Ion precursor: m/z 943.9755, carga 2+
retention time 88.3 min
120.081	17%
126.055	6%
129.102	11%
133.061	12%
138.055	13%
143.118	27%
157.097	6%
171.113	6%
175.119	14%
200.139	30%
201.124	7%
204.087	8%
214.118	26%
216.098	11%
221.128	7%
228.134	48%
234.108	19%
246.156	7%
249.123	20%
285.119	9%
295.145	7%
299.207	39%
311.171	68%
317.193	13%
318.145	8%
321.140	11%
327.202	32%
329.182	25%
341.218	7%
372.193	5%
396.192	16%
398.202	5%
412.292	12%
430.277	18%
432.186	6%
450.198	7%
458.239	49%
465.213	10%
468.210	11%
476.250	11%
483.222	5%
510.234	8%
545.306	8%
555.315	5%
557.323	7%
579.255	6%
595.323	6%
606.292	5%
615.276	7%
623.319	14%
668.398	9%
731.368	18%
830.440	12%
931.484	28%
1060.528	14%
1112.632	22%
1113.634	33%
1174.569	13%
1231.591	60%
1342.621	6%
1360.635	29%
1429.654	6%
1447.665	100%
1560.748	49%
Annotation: 175.119 [y1 +R], 246.156 [y2 +A], 317.193 [y3 +A], 430.277 [y4 +I], 545.306 [y5 +D], 731.368 [y6 +E[Carbamidomethyl]], 830.440 [y7 +V], 931.484 [y8 +T], 1060.528 [y9 +E], 1174.569 [y10 +N], 1231.591 [y11 +G], 1360.635 [y12 +E], 1447.665 [y13 +S], 1560.748 [y14 +I], 157.097 [b2 +GV], 214.118 [b3 +G], 327.202 [b4 +I], 1342.621 [y12-H2O], 1429.654 [y13-H2O], 129.102 [a2], 299.207 [a4], 143.118 [int. GI-CO], 171.113 [int. GI], 201.124 [int. IS]
Leading candidate: GVGIISEGNETVE[Carbamidomethyl]DIAAR
Confidence in the match: 85%
Also possible: GVGIISEGNETVED[Carbamidomethyl]IAAR - 5%
Same sequence; the site is what is uncertain.
Formula: C78H131N23O31 | Mass error: -0.9 ppm | Matched intensity: 48% | Bond coverage: 16 of 17 | Precursor neutral mass: 1885.936 Da

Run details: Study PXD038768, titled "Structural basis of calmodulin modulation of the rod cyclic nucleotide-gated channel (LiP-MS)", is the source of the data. The sample material stems from Bos taurus. Conditions of this sample: material: rod outer segment membranes. Proteolytic enzyme: trypsin. These are HCD spectra acquired on Orbitrap Exploris 480.